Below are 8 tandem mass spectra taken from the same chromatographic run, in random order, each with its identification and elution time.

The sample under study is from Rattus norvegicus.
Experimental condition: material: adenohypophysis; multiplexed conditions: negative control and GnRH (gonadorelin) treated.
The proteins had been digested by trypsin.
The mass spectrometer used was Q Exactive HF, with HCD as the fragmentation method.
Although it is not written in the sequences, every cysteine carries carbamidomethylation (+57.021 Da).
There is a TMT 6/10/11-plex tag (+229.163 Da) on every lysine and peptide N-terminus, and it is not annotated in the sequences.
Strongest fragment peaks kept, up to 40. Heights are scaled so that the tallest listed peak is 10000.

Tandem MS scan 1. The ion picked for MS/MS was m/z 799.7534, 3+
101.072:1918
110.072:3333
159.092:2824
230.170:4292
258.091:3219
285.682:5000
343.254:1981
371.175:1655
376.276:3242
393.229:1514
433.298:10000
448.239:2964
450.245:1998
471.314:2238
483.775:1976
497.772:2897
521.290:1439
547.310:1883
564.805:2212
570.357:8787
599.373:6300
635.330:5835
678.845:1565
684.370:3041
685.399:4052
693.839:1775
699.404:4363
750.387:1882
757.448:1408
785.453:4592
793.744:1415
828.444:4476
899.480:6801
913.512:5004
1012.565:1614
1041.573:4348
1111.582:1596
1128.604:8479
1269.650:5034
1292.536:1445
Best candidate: IQQWQQSPCIAEEHGK
Est. probability: 99%
Peak annotations:
101.072:1918 Imm-Q
110.072:3333 Imm-H
159.092:2824 Imm-W
230.170:4292 whole tag
258.091:3219 internal PC
285.682:5000 y3 2+
343.254:1981 b1
371.175:1655 internal PCI
376.276:3242 y1
393.229:1514 unknown
433.298:10000 y2
448.239:2964 unknown
450.245:1998 y6 2+
471.314:2238 b2
483.775:1976 unknown
497.772:2897 unknown
521.290:1439 unknown
547.310:1883 unknown
564.805:2212 unknown
570.357:8787 y3
599.373:6300 b3
635.330:5835 y9 2+
678.845:1565 y10 2+
684.370:3041 unknown
685.399:4052 unknown
693.839:1775 unknown
699.404:4363 y4
750.387:1882 unknown
757.448:1408 unknown
785.453:4592 b4
793.744:1415 p-H2O 3+
828.444:4476 y5
899.480:6801 y6
913.512:5004 b5
1012.565:1614 y7
1041.573:4348 b6
1111.582:1596 b7-NH3
1128.604:8479 b7
1269.650:5034 y9
1292.536:1445 unknown
Recorded at 33.0 min

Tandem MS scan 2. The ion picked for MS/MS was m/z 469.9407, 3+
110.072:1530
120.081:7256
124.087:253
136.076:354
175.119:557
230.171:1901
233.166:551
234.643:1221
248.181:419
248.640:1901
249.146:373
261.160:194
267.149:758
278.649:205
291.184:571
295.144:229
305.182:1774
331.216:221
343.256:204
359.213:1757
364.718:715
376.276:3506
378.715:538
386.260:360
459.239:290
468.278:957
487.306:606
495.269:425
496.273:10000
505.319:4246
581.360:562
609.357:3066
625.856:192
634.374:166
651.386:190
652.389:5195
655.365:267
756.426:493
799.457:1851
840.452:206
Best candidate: EHLFFEK
Est. probability: 99%
Peak annotations:
110.072:1530 Imm-H
120.081:7256 Imm-F
124.087:253 unknown
136.076:354 unknown
175.119:557 unknown
230.171:1901 whole tag
233.166:551 internal LF-CO
234.643:1221 unknown
248.181:419 unknown
248.640:1901 b2 2+
249.146:373 unknown
261.160:194 internal LF
267.149:758 internal FF-CO
278.649:205 unknown
291.184:571 unknown
295.144:229 internal FF
305.182:1774 b3 2+
331.216:221 a1
343.256:204 unknown
359.213:1757 b1
364.718:715 unknown
376.276:3506 y1
378.715:538 b4 2+
386.260:360 unknown
459.239:290 unknown
468.278:957 a2
487.306:606 y2-H2O
495.269:425 unknown
496.273:10000 b2
505.319:4246 y2
581.360:562 a3
609.357:3066 b3
625.856:192 unknown
634.374:166 y3-H2O
651.386:190 unknown
652.389:5195 y3
655.365:267 unknown
756.426:493 b4
799.457:1851 y4
840.452:206 unknown
Recorded at 37.4 min

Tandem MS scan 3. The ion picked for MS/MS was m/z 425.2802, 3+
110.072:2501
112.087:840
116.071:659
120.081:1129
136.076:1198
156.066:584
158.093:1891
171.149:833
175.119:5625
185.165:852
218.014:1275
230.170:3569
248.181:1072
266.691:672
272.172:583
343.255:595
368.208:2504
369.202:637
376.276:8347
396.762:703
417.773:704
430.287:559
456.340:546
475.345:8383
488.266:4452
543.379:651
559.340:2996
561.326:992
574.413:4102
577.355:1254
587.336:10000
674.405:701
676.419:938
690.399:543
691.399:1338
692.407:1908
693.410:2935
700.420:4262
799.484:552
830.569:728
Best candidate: NSGVIVVK
Est. probability: 99%
Peak annotations:
110.072:2501 unknown
112.087:840 unknown
116.071:659 unknown
120.081:1129 unknown
136.076:1198 unknown
156.066:584 unknown
158.093:1891 unknown
171.149:833 unknown
175.119:5625 unknown
185.165:852 unknown
218.014:1275 unknown
230.170:3569 whole tag
248.181:1072 unknown
266.691:672 unknown
272.172:583 unknown
343.255:595 unknown
368.208:2504 unknown
369.202:637 unknown
376.276:8347 y1
396.762:703 unknown
417.773:704 unknown
430.287:559 unknown
456.340:546 unknown
475.345:8383 y2
488.266:4452 b3
543.379:651 unknown
559.340:2996 a4
561.326:992 unknown
574.413:4102 y3
577.355:1254 unknown
587.336:10000 b4
674.405:701 unknown
676.419:938 unknown
690.399:543 unknown
691.399:1338 unknown
692.407:1908 unknown
693.410:2935 unknown
700.420:4262 b5
799.484:552 b6
830.569:728 unknown
Recorded at 32.1 min

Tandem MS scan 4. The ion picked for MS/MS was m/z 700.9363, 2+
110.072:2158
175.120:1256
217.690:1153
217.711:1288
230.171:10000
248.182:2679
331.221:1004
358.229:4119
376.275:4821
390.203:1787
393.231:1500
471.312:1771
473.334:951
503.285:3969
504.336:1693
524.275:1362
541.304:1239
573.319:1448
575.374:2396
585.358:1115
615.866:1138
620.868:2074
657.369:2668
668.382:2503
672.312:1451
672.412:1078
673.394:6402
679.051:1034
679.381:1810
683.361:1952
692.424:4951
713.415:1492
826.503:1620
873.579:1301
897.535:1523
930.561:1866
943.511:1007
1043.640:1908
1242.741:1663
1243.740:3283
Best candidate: QINQLAQK
Est. probability: 99%
Peak annotations:
110.072:2158 unknown
175.120:1256 unknown
217.690:1153 unknown
217.711:1288 unknown
230.171:10000 whole tag
248.182:2679 unknown
331.221:1004 unknown
358.229:4119 b1
376.275:4821 y1
390.203:1787 unknown
393.231:1500 unknown
471.312:1771 b2
473.334:951 unknown
503.285:3969 unknown
504.336:1693 y2
524.275:1362 unknown
541.304:1239 unknown
573.319:1448 unknown
575.374:2396 y3
585.358:1115 b3
615.866:1138 unknown
620.868:2074 unknown
657.369:2668 unknown
668.382:2503 unknown
672.312:1451 unknown
672.412:1078 unknown
673.394:6402 unknown
679.051:1034 unknown
679.381:1810 unknown
683.361:1952 unknown
692.424:4951 p-NH3 2+
713.415:1492 b4
826.503:1620 b5
873.579:1301 unknown
897.535:1523 b6
930.561:1866 y6
943.511:1007 unknown
1043.640:1908 y7
1242.741:1663 unknown
1243.740:3283 unknown
Recorded at 28.7 min

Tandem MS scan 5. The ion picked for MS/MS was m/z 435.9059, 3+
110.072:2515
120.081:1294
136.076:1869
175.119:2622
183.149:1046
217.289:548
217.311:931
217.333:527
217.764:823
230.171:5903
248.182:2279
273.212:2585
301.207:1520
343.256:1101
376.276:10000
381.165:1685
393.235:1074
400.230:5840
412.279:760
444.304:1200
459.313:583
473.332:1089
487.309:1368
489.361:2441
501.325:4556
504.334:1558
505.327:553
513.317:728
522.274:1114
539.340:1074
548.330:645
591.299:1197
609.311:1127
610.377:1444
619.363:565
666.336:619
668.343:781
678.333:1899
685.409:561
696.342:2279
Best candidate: YESSPLPQR
Est. probability: 99%
Peak annotations:
110.072:2515 unknown
120.081:1294 unknown
136.076:1869 Imm-Y
175.119:2622 y1
183.149:1046 unknown
217.289:548 unknown
217.311:931 unknown
217.333:527 unknown
217.764:823 unknown
230.171:5903 whole tag
248.182:2279 unknown
273.212:2585 unknown
301.207:1520 unknown
343.256:1101 unknown
376.276:10000 unknown
381.165:1685 unknown
393.235:1074 b1
400.230:5840 y3
412.279:760 unknown
444.304:1200 unknown
459.313:583 unknown
473.332:1089 unknown
487.309:1368 unknown
489.361:2441 unknown
501.325:4556 unknown
504.334:1558 unknown
505.327:553 unknown
513.317:728 y4
522.274:1114 b2
539.340:1074 unknown
548.330:645 unknown
591.299:1197 b3-H2O
609.311:1127 b3
610.377:1444 y5
619.363:565 unknown
666.336:619 unknown
668.343:781 a4
678.333:1899 b4-H2O
685.409:561 unknown
696.342:2279 b4
Recorded at 22.9 min

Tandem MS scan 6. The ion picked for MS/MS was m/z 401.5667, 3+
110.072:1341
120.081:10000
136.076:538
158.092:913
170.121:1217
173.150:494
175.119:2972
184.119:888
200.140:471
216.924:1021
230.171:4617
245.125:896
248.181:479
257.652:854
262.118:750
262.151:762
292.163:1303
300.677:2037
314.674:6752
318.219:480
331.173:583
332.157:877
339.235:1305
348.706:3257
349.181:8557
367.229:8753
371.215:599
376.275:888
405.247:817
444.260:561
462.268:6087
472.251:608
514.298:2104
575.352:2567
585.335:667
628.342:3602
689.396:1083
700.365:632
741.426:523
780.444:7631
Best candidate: HFNLLSSR
Est. probability: 99%
Peak annotations:
110.072:1341 Imm-H
120.081:10000 Imm-F
136.076:538 unknown
158.092:913 y1-NH3
170.121:1217 unknown
173.150:494 unknown
175.119:2972 y1
184.119:888 b1 2+
200.140:471 unknown
216.924:1021 unknown
230.171:4617 whole tag
245.125:896 y2-NH3
248.181:479 unknown
257.652:854 b2 2+
262.118:750 internal FN
262.151:762 y2
292.163:1303 unknown
300.677:2037 unknown
314.674:6752 b3 2+
318.219:480 unknown
331.173:583 y3-H2O
332.157:877 y3-NH3
339.235:1305 a1
348.706:3257 unknown
349.181:8557 y3
367.229:8753 b1
371.215:599 b4 2+
376.275:888 unknown
405.247:817 unknown
444.260:561 y4-H2O
462.268:6087 y4
472.251:608 unknown
514.298:2104 b2
575.352:2567 y5
585.335:667 unknown
628.342:3602 b3
689.396:1083 y6
700.365:632 unknown
741.426:523 b4
780.444:7631 unknown
Recorded at 29.7 min

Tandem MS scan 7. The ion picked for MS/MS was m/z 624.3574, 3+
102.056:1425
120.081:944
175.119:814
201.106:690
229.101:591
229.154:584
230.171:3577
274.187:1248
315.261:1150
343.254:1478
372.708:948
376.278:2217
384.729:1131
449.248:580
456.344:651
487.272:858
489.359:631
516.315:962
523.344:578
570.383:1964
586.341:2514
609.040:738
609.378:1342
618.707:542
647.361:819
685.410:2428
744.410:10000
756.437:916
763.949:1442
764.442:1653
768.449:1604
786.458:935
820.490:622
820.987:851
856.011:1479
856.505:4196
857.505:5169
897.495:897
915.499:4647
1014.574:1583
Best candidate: QEVVTEVIPMLEVR
Est. probability: 99%
Peak annotations:
102.056:1425 Imm-E
120.081:944 unknown
175.119:814 y1
201.106:690 internal PM-CO
229.101:591 internal PM
229.154:584 unknown
230.171:3577 whole tag
274.187:1248 y2
315.261:1150 unknown
343.254:1478 unknown
372.708:948 y6 2+
376.278:2217 unknown
384.729:1131 unknown
449.248:580 unknown
456.344:651 unknown
487.272:858 b2
489.359:631 unknown
516.315:962 y4
523.344:578 unknown
570.383:1964 unknown
586.341:2514 b3
609.040:738 unknown
609.378:1342 unknown
618.707:542 unknown
647.361:819 y5
685.410:2428 b4
744.410:10000 y6
756.437:916 unknown
763.949:1442 unknown
764.442:1653 unknown
768.449:1604 b5-H2O
786.458:935 b5
820.490:622 unknown
820.987:851 unknown
856.011:1479 unknown
856.505:4196 unknown
857.505:5169 unknown
897.495:897 b6-H2O
915.499:4647 b6
1014.574:1583 b7
Recorded at 49.9 min

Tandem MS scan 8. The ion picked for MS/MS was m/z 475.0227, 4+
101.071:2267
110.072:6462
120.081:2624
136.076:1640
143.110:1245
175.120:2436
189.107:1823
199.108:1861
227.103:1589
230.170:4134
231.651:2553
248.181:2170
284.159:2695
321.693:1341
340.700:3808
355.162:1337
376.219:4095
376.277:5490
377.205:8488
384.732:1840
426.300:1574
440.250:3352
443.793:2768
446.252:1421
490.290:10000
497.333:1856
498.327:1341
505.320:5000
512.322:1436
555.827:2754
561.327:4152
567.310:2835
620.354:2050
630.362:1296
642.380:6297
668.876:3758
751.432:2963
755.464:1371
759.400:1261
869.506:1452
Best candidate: M[Oxidation]LAPEGALNIHEK
Est. probability: 99%
Peak annotations:
101.071:2267 unknown
110.072:6462 Imm-H
120.081:2624 unknown
136.076:1640 unknown
143.110:1245 unknown
175.120:2436 unknown
189.107:1823 unknown
199.108:1861 internal PE-CO
227.103:1589 internal PE
230.170:4134 whole tag
231.651:2553 unknown
248.181:2170 unknown
284.159:2695 unknown
321.693:1341 y3 2+
340.700:3808 unknown
355.162:1337 internal APEG
376.219:4095 unknown
376.277:5490 y1
377.205:8488 b1
384.732:1840 unknown
426.300:1574 unknown
440.250:3352 unknown
443.793:2768 unknown
446.252:1421 y10 3+
490.290:10000 b2
497.333:1856 b3-CH4SO
498.327:1341 unknown
505.320:5000 y2
512.322:1436 unknown
555.827:2754 y8 2+
561.327:4152 b3
567.310:2835 unknown
620.354:2050 y9 2+
630.362:1296 unknown
642.380:6297 y3
668.876:3758 y10 2+
751.432:2963 unknown
755.464:1371 y4
759.400:1261 unknown
869.506:1452 y5
Recorded at 34.4 min